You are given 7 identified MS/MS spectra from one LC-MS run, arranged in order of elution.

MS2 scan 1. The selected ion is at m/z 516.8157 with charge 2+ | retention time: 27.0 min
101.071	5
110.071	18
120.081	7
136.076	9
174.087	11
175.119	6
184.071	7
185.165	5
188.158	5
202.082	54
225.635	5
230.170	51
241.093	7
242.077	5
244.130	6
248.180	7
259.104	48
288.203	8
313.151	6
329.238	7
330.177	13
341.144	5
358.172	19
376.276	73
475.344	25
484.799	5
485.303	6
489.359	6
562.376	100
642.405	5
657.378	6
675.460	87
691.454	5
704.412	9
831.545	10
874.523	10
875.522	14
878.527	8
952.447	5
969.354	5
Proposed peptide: NSGVISVK[TMT6plex]
Confidence in the match: high
Peaks accounted for: {"a2": 174.087, "b2-H2O": 184.071, "b2": 202.082, "cleaved tag": 230.170, "b3-H2O": 241.093, "b3-NH3": 242.077, "int. SGV": 244.130, "b3": 259.104, "a4": 330.177, "b4-NH3": 341.144, "b4": 358.172, "y1": 376.276, "y2": 475.344, "y3": 562.376, "y4": 675.460, "y6": 831.545}

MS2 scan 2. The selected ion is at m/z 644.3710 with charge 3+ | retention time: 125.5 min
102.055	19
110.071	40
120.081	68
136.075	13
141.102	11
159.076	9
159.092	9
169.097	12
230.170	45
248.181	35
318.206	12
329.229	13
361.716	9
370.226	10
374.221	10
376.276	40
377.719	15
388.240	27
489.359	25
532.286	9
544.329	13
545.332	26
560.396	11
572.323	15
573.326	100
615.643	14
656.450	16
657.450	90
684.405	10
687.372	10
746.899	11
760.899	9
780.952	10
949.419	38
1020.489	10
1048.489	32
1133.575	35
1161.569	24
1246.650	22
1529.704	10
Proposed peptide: RFGLEGC[Carbamidomethyl]EVLIPALK[TMT6plex]
Confidence in the match: high
Peaks accounted for: {"imm. E": 102.055, "imm. F": 120.081, "cleaved tag": 230.170, "y4²⁺": 329.229, "y1": 376.276, "y2": 489.359, "y3": 560.396, "y4": 657.450, "b8": 949.419, "a9": 1020.489, "b9": 1048.489, "a10": 1133.575, "b10": 1161.569}

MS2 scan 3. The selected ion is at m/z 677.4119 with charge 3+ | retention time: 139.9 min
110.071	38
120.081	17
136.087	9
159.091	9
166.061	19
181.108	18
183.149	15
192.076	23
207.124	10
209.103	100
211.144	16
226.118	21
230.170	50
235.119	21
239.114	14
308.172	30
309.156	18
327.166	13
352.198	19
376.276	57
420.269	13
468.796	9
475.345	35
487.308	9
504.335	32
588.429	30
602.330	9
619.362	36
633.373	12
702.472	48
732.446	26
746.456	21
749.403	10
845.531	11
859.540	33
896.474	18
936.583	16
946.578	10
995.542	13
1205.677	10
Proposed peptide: THLPLALLPQTLLDQK[TMT6plex]
Confidence in the match: high
Peaks accounted for: {"imm. H": 110.071, "cleaved tag": 230.170, "b2": 239.114, "int. PQT-H2O": 309.156, "int. PQT": 327.166, "b3": 352.198, "y1": 376.276, "y2-NH3": 487.308, "y2": 504.335, "y3-NH3": 602.330, "y3": 619.362, "b6": 633.373, "y4": 732.446, "b7": 746.456, "y5": 845.531, "b8": 859.540, "y6": 946.578}

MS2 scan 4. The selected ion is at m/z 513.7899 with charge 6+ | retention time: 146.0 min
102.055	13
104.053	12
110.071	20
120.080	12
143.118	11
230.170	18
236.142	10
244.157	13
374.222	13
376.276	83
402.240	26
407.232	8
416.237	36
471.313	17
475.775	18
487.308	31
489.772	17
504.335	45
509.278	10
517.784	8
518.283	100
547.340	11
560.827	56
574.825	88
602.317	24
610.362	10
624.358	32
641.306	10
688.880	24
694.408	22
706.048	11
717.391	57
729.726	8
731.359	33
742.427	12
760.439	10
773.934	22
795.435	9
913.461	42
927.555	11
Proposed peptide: [TMT6plex]-VIHDHFGIVEGLMTTVHAITATQK[TMT6plex] via the M+1 peak
Confidence in the match: high
Peaks accounted for: {"imm. E": 102.055, "imm. M": 104.053, "imm. H": 110.071, "imm. F": 120.080, "cleaved tag": 230.170, "y2-NH3²⁺": 244.157, "y1": 376.276, "b5-H2O²⁺": 407.232, "b5²⁺": 416.237, "y2-NH3": 487.308, "b6²⁺": 489.772, "y2": 504.335, "b7-H2O²⁺": 509.278, "b7²⁺": 518.283, "b8²⁺": 574.825, "b9²⁺": 624.358, "b10²⁺": 688.880, "b4": 694.408, "b17³⁺": 706.048, "b11²⁺": 717.391, "b18³⁺": 729.726, "y5-NH3": 760.439, "b12²⁺": 773.934}

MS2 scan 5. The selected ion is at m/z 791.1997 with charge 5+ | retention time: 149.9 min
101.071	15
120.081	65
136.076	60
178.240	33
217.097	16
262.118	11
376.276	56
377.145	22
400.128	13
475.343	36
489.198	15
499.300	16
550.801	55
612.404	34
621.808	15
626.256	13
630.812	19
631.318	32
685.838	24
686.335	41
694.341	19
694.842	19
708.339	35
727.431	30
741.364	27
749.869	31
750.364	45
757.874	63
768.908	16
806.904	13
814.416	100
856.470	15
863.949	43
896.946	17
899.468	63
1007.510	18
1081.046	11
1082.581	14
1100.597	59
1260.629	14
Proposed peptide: FNDLGEEHFRGLVLVAFSQYLQQC[Carbamidomethyl]PFEDHVK[TMT6plex]
Confidence in the match: high
Peaks accounted for: {"imm. Q": 101.071, "imm. F": 120.081, "imm. Y": 136.076, "b2": 262.118, "y1": 376.276, "b3": 377.145, "y2": 475.343, "int. PFED": 489.198, "y7²⁺": 550.801, "y3": 612.404, "y8-H2O²⁺": 621.808, "int. PFEDH": 626.256, "y8²⁺": 630.812, "y9-H2O²⁺": 685.838, "y9-NH3²⁺": 686.335, "y9²⁺": 694.842, "b12²⁺": 708.339, "y4": 727.431, "y10-H2O²⁺": 749.869, "y10-NH3²⁺": 750.364, "b13²⁺": 757.874, "y11-NH3²⁺": 806.904, "b14²⁺": 814.416, "y5": 856.470, "b15²⁺": 863.949, "y12²⁺": 896.946, "b16²⁺": 899.468, "b18-H2O²⁺": 1007.510, "y7-H2O": 1082.581, "y7": 1100.597, "y8": 1260.629}

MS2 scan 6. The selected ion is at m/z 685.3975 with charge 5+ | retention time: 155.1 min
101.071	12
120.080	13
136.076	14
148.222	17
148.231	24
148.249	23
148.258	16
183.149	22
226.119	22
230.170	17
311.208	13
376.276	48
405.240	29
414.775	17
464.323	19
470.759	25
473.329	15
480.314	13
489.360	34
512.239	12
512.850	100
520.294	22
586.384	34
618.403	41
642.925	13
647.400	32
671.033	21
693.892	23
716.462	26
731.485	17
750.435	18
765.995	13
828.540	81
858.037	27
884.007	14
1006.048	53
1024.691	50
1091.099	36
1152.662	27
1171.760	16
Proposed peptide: [TMT6plex]-LHITDMVLPHLPGLEDLGIQATPLELK[TMT6plex] via the M+1 peak
Confidence in the match: high
Peaks accounted for: {"imm. Q": 101.071, "cleaved tag": 230.170, "y1": 376.276, "b5²⁺": 405.240, "y5²⁺": 414.775, "b6²⁺": 470.759, "b2": 480.314, "y2": 489.360, "int. PGLED": 512.239, "b7²⁺": 520.294, "y3": 618.403, "b16³⁺": 671.033, "b10²⁺": 693.892, "y4": 731.485, "b11²⁺": 750.435, "y5": 828.540, "b14²⁺": 884.007, "b16²⁺": 1006.048, "b18²⁺": 1091.099, "b8": 1152.662}

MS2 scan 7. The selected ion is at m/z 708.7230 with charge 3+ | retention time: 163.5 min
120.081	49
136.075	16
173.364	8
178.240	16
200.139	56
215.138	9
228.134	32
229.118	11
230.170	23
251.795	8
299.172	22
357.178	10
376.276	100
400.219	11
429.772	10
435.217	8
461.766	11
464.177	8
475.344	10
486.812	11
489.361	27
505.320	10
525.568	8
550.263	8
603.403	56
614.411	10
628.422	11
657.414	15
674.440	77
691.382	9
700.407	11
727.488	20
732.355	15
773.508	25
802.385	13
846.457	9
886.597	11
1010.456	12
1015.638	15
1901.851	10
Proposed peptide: NLATAYDNFVELVANLK[TMT6plex]
Confidence in the match: high
Peaks accounted for: {"imm. F": 120.081, "imm. Y": 136.075, "a2": 200.139, "b2": 228.134, "int. VE": 229.118, "cleaved tag": 230.170, "b3": 299.172, "y1": 376.276, "b4": 400.219, "int. AYDN": 464.177, "y2": 489.361, "y3": 603.403, "y4-NH3": 657.414, "y4": 674.440, "y5": 773.508, "y6": 886.597, "b9": 1010.456, "y7": 1015.638}

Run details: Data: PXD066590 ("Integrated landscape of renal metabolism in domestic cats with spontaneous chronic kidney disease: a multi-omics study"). Sample species: Felis catus. Recorded for this sample: material: kidney medulla. Protease for the digest: trypsin. Instrument for these spectra: Orbitrap Fusion Lumos.